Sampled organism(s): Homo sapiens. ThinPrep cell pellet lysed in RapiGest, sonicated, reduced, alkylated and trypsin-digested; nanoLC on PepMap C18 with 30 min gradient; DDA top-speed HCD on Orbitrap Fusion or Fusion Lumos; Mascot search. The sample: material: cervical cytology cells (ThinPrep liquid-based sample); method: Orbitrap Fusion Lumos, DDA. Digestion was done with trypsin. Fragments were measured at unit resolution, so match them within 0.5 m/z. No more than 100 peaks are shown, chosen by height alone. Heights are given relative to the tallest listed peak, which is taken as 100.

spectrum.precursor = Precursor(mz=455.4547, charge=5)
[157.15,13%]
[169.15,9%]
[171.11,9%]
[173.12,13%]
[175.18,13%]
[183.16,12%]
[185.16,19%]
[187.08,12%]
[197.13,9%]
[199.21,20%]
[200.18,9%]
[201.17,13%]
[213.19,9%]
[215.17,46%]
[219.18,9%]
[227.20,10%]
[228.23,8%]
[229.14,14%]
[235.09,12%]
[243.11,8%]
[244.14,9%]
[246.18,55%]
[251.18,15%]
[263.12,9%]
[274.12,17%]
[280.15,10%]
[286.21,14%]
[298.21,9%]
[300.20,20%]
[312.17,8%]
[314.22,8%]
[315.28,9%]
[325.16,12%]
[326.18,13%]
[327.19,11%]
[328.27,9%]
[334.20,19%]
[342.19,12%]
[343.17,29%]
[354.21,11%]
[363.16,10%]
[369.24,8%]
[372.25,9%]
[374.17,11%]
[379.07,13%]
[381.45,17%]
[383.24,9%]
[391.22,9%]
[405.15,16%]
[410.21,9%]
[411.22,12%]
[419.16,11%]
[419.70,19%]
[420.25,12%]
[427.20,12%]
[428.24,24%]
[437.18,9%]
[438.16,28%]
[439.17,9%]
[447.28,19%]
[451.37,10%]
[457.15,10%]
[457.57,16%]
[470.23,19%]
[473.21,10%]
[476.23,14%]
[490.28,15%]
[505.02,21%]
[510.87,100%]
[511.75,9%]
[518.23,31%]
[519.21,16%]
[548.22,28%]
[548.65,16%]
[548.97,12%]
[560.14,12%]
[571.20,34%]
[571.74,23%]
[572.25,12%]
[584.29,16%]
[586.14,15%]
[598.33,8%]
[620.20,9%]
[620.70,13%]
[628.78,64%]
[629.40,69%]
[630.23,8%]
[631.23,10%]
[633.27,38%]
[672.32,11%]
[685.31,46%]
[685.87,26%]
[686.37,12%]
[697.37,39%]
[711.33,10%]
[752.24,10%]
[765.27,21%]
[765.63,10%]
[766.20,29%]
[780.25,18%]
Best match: LADFALLC(cam)LDGKRKPVTEAR
Conf.: 99%
Modifications: carbamidomethylation on C8; Bond coverage: 13 of 19; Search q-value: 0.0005; Protein match: Lactotransferrin (LTF, P02788); Residues: 587-606; Species: Homo sapiens; Observed mass: 2272.237 Da; Order not shown by the fragments: L1-A2, G11-K14, P15-V16, T17-E18
Marked peaks:
157.15: a2 or y1-H2O
175.18: y1
185.16: b2
246.18: y2
300.20: b3
447.28: b4
476.23: y4
510.87: y13+++
518.23: b5
571.20: y10++
628.78: y11++
631.23: b6
672.32: y6
685.31: y12++
697.37: y18+++
765.63: y13++